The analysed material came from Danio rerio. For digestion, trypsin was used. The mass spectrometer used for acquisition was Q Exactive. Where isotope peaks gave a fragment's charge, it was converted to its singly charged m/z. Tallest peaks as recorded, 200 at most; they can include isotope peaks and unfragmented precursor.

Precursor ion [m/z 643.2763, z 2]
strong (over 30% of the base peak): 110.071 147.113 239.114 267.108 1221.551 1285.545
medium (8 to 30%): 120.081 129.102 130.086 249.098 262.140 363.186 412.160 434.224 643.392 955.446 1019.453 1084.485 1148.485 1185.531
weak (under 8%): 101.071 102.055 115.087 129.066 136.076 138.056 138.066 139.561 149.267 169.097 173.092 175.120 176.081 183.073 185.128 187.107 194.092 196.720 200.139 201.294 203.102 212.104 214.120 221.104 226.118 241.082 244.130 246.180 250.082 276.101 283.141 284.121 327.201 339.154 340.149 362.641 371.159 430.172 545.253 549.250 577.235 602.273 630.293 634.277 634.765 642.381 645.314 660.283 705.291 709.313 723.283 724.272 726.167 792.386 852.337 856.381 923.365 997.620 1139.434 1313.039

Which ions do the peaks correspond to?
y1 +K (147.11), y2 +D (262.14), y3 +T (363.19), y4 +A (434.22), y6 +M[Oxidation]Q (709.31), y7 +F (856.38), y8 +Y (1019.45), y9 +E (1148.49), b2 +HE (267.11), b3 +Y (430.17), b4 +F (577.24), b5 +M[Oxidation] (724.27), b5^2 (362.64), b6 +Q (852.34), b7 +A (923.37), b9 +TD (1139.43), y1-H2O (129.10), y1-NH3 (130.09), y2-H2O (244.13), y5-NH3 (545.25), y6-CH4SO (645.31), y7-CH4SO (792.39), y8-CH4SO (955.45), y9-CH4SO (1084.49), b2-H2O (249.10), b3-H2O (412.16), a2 (239.11), p-H2O^2 (634.28), p-NH3^2 (634.77), p (1285.55), int AT (173.09), int M[Oxidation]Q (276.10), Q immonium (101.07), E immonium (102.06), H immonium (110.07), F immonium (120.08), Y immonium (136.08)

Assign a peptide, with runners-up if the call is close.
HEYFM[Oxidation]QATDK
Confidence in the match: 0.99

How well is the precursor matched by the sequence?
That is an error of -5.0 ppm, since the calculated m/z is 643.2795.

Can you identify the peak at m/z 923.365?
m/z 923.365: b7, the first 7 residues (HEYFMQA), charge 1+.